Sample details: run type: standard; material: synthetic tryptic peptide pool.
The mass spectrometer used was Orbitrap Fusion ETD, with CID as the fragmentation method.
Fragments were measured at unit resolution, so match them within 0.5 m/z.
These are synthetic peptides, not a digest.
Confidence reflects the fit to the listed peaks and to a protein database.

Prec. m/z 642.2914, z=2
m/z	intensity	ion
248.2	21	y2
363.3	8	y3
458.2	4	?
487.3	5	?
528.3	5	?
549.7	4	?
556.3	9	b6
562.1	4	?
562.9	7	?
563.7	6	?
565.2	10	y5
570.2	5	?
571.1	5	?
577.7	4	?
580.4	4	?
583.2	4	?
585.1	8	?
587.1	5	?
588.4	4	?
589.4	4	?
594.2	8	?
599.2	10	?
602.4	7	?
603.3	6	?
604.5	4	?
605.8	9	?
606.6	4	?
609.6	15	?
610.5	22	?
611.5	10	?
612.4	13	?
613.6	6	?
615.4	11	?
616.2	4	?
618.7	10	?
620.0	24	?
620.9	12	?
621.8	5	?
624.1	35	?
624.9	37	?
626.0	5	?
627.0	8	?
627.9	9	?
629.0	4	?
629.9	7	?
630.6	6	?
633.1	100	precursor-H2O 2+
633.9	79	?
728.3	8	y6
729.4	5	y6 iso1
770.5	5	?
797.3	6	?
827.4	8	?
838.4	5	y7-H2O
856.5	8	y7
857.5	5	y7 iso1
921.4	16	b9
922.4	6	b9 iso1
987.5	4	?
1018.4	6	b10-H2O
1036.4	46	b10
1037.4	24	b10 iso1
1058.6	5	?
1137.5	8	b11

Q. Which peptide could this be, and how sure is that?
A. GPGSEKYSDDTK, almost certain, 99%

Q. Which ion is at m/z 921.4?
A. m/z 921.4 is b9: the first 9 residues (GPGSEKYSD), charge 1+.

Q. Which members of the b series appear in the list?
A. b6, b9, b10 and b11.